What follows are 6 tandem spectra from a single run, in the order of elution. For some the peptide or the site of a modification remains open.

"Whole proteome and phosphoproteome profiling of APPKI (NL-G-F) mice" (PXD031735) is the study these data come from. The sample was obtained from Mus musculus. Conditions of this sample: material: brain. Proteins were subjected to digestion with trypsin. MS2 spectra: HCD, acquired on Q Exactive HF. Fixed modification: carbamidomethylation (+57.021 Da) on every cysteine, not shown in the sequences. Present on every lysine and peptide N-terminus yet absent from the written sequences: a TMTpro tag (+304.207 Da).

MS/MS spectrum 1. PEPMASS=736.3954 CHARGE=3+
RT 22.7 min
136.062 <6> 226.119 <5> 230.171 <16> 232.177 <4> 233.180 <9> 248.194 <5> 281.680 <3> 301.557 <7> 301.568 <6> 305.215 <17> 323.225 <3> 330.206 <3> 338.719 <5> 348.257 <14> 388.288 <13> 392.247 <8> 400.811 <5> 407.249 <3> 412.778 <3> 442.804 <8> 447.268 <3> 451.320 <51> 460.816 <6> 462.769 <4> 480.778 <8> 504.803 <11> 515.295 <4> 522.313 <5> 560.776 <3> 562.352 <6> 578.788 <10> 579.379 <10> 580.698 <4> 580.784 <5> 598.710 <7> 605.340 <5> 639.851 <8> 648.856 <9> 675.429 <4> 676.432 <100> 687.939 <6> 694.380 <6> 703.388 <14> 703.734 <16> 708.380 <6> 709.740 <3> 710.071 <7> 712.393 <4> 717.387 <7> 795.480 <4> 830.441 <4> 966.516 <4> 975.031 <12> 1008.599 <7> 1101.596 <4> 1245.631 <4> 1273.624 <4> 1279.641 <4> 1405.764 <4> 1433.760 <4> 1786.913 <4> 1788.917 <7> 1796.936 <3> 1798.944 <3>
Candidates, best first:
  SKS[Phospho]DNSSHPQK (98%)
Neutral mass: 2206.164 Da
Explained peaks:
226.119: internal-PQ
281.680: y2-NH3^2+
305.215: cleaved tag
330.206: y3-NH3^2+
338.719: y3^2+
392.247: b1
407.249: y4^2+
412.778: b2^2+
451.320: y1
504.803: b4-H3PO4^2+
562.352: y2-NH3
579.379: y2
605.340: b6-H3PO4^2+
648.856: b7-H3PO4^2+
676.432: y3
703.734: prec-H3PO4^3+
717.387: b8-H3PO4^2+
795.480: y4-H2O
1008.599: b4-H3PO4
1101.596: y7
1433.760: b8-H3PO4

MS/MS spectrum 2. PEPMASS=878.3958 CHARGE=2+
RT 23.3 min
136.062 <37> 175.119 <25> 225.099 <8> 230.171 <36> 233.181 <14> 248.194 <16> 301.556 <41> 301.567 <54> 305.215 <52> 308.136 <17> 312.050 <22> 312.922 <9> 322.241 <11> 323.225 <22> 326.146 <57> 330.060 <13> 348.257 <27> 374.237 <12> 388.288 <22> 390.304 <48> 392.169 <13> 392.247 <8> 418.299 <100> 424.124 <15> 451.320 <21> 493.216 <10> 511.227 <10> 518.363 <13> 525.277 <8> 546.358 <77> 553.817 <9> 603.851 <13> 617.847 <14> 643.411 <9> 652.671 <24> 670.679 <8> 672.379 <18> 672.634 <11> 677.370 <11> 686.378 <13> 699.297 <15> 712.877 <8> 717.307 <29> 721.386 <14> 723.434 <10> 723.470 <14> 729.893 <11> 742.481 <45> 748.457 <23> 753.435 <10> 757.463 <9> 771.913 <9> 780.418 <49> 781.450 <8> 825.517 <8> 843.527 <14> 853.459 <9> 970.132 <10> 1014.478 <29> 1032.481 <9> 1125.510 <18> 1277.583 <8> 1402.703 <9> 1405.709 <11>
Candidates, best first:
  IQPVTHS[Phospho]GQHS[Phospho]T (65%)
  IQPVTHS[Phospho]GQHST[Phospho] (35%)
Neutral mass: 1754.777 Da
Explained peaks, assuming the first:
305.215: cleaved tag
326.146: y3-H3PO4
390.304: a1
418.299: b1
424.124: y3
511.227: y5-H3PO4
518.363: a2
546.358: b2
553.817: b8-H3PO4^2+
617.847: b9-H3PO4^2+
643.411: b3
686.378: b10-H3PO4^2+
742.481: b4
825.517: b5-H2O
843.527: b5

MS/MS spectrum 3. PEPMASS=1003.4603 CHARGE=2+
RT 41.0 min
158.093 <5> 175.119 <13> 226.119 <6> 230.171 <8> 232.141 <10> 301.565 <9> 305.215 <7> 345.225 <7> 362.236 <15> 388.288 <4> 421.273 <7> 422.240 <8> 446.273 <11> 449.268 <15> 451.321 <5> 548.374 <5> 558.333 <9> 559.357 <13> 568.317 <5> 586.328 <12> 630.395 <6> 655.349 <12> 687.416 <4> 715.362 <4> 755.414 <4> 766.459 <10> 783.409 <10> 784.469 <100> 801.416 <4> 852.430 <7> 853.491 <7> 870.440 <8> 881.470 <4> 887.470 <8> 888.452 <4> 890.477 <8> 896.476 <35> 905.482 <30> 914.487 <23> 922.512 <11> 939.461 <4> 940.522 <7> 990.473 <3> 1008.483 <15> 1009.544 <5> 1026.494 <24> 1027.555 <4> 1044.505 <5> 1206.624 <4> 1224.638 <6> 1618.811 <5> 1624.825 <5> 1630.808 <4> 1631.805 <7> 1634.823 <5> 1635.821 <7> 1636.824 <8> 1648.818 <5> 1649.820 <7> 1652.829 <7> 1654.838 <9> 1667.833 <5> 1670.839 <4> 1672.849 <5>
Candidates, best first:
  GSHS[Phospho]QSSS[Phospho]PGALTLGR (75%)
  GSHSQS[Phospho]SS[Phospho]PGALTLGR (15%)
  GSHSQSS[Phospho]S[Phospho]PGALTLGR (5%)
Neutral mass: 2004.906 Da
Explained peaks, assuming the first:
158.093: y1-NH3
175.119: y1
226.119: internal-PGA
232.141: y2
305.215: cleaved tag
345.225: y3
362.236: b1
421.273: a2
446.273: y4
449.268: b2
558.333: a3
559.357: y5
568.317: b3-H2O
586.328: b3
630.395: y6
655.349: b4-H3PO4
687.416: y7
766.459: y8-H2O
783.409: b5-H3PO4
784.469: y8
853.491: y9-H3PO4
870.440: b6-H3PO4
940.522: y10-H3PO4
1027.555: y11-H3PO4

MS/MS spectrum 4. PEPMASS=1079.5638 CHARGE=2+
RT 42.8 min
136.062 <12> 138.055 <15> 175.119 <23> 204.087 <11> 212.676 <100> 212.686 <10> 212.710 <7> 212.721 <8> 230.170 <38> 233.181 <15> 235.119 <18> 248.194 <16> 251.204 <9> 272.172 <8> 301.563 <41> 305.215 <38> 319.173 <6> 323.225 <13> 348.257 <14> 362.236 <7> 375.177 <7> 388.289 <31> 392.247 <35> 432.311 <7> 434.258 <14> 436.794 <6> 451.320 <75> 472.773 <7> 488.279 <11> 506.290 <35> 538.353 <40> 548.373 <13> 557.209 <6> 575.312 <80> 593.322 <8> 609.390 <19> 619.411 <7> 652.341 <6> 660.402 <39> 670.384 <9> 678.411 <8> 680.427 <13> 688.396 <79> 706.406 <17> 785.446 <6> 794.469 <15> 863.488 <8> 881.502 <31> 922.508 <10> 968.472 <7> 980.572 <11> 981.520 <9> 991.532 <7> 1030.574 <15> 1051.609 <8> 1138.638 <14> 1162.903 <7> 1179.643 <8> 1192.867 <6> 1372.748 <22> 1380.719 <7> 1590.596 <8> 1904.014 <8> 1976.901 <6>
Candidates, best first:
  SNS[Phospho]LPHSAVSNAASK (98%)
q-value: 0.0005
Neutral mass: 2157.113 Da
Explained peaks:
235.119: internal-PH
305.215: cleaved tag
392.247: b1
451.320: y1
488.279: b2-H2O
506.290: b2
538.353: y2
575.312: b3-H3PO4
609.390: y3
680.427: y4
688.396: b4-H3PO4
785.446: b5-H3PO4
794.469: y5
863.488: y6-H2O
881.502: y6
922.508: b6-H3PO4
980.572: y7
1030.574: prec-H3PO4^2+
1051.609: y8
1138.638: y9
1179.643: b9-H3PO4
1372.748: y11
1380.719: b11-H3PO4

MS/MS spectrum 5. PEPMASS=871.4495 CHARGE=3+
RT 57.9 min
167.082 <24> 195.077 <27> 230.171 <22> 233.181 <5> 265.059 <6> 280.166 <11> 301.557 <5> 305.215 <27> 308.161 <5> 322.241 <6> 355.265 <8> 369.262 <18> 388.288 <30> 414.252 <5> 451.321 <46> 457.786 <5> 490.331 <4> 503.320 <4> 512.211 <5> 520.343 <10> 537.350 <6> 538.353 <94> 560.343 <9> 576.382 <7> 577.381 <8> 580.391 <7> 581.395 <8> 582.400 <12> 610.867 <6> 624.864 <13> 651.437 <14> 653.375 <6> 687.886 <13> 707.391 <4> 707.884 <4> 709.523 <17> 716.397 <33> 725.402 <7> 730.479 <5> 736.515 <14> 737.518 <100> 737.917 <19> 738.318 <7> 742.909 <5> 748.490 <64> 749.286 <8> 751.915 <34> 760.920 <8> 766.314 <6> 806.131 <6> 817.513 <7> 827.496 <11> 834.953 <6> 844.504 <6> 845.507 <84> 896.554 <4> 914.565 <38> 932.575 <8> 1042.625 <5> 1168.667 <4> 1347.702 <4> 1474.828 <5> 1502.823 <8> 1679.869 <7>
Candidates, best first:
  KPGNNEGS[Phospho]GAPS[Phospho]PLSK (99%)
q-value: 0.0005
Neutral mass: 2611.327 Da
Explained peaks:
265.059: internal-PS[Phospho]
305.215: cleaved tag
369.262: b1^2+
451.321: y1
457.786: y6-H3PO4^2+
503.320: b4^2+
512.211: internal-PGNNE
520.343: y2-H2O
538.353: y2
560.343: b5^2+
624.864: b6^2+
651.437: y3
653.375: b7^2+
687.886: b8-H3PO4^2+
709.523: a1
716.397: b9-H3PO4^2+
730.479: y4-H2O
737.518: b1
748.490: y4
751.915: b10-H3PO4^2+
817.513: y5-H3PO4
914.565: y6-H3PO4
1042.625: y8-H3PO4
1502.823: b10-H3PO4

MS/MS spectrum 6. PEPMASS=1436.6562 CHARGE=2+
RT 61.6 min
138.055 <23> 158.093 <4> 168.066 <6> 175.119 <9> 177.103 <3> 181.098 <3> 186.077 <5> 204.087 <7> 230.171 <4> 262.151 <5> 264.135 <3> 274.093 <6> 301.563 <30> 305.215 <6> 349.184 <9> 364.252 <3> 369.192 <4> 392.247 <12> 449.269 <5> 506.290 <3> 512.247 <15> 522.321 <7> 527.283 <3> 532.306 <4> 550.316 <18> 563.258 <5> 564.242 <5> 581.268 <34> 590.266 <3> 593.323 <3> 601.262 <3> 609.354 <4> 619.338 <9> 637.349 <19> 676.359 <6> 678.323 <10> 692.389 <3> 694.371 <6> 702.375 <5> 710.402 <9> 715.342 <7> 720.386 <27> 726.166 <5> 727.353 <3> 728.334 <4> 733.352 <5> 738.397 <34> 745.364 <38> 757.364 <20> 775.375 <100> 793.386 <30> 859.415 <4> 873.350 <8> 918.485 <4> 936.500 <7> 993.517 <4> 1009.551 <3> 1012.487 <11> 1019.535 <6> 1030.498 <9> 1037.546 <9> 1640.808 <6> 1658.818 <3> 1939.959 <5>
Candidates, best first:
  SGTSTPTTPGSTAIT[Phospho]PGTPPS[Phospho]YSSR (60%)
  SGTSTPTTPGS[Phospho]TAITPGTPPS[Phospho]YSSR (20%)
  SGTSTPTTPGST[Phospho]AITPGTPPS[Phospho]YSSR (15%)
Neutral mass: 2871.298 Da
Explained peaks, assuming the first:
158.093: y1-NH3
175.119: y1
262.151: y2
305.215: cleaved tag
349.184: y3
364.252: a1
392.247: b1
449.269: b2
512.247: y4
522.321: a3
527.283: internal-PGSTAI
532.306: b3-H2O
550.316: b3
581.268: y5-H3PO4
609.354: a4
619.338: b4-H2O
637.349: b4
678.323: y6-H3PO4
710.402: a5
720.386: b5-H2O
738.397: b5
775.375: y7-H3PO4
873.350: y7
918.485: b7-H2O
936.500: b7
1009.551: a8
1019.535: b8-H2O
1030.498: y10-H3PO4
1037.546: b8